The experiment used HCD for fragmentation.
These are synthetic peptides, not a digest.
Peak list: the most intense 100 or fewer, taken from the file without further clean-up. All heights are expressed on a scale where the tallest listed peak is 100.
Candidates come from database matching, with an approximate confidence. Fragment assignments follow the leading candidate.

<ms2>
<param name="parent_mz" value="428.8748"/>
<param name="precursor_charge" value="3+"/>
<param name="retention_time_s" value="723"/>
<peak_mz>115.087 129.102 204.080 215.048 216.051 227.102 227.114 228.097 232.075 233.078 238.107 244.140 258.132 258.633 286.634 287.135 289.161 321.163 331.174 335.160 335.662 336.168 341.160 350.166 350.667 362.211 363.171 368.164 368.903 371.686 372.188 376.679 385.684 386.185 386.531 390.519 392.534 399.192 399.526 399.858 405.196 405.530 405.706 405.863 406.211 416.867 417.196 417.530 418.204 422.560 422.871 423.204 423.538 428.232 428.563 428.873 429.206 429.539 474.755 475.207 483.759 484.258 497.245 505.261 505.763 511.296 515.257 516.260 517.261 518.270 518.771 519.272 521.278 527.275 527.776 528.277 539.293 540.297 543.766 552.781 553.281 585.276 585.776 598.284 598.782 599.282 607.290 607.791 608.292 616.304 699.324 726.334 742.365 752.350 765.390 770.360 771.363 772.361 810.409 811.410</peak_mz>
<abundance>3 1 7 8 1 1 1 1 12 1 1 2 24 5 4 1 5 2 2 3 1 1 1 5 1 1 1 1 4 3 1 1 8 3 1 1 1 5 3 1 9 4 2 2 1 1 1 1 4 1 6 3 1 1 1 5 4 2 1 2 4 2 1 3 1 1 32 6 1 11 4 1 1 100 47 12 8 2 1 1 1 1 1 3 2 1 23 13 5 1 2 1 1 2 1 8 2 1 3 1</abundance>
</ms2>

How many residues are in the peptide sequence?
It contains 12 residues.

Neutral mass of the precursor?
The neutral mass is 1283.603 Da, from (m/z − 1.00728) × 3.

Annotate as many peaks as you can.
289.16 y3 +GGR, 418.20 y4 +E, 515.26 y5 +P, 258.13 y5²⁺, 616.30 y6 +T, 810.41 y8 +PP, 405.71 y8²⁺, 483.76 y9²⁺ +R, 527.28 y10²⁺ +S, 607.29 y11²⁺ +C(+57.02), 405.20 y11³⁺, 232.08 b2 +AC(+57.02), 475.21 b4 +SR, 238.11 b4²⁺, 286.63 b5²⁺ +P, 335.16 b6²⁺ +P, 770.36 b7 +T, 385.68 b7²⁺, 497.25 y5-H2O, 474.76 y9-H2O²⁺, 518.27 y10-H2O²⁺, 752.35 b7-H2O, 376.68 b7-H2O²⁺, 204.08 a2, 742.37 a7, 422.87 parent-H2O³⁺, 428.87 parent³⁺, 227.10 int. PE, 244.14 int. SR, 233.08 b2+i, 258.63 y5²⁺+i, 287.14 b5²⁺+i, 335.66 b6²⁺+i, 386.19 b7²⁺+i, 405.53 y11³⁺+i, 405.86 y11³⁺+2i, 406.21 y8²⁺+i, 423.20 parent-H2O³⁺+i, 423.54 parent-H2O³⁺+2i, 429.21 parent³⁺+i, 429.54 parent³⁺+2i, 484.26 y9²⁺+i, 516.26 y5+i, 517.26 y5+2i, 518.77 y10-H2O²⁺+i, 519.27 y10-H2O²⁺+2i, 527.78 y10²⁺+i, 528.28 y10²⁺+2i, 607.79 y11²⁺+i, 608.29 y11²⁺+2i, 771.36 b7+i, 772.36 b7+2i, 811.41 y8+i

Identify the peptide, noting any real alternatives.
AC(+57.02)SRPPTPEGGR
Est. probability: 99%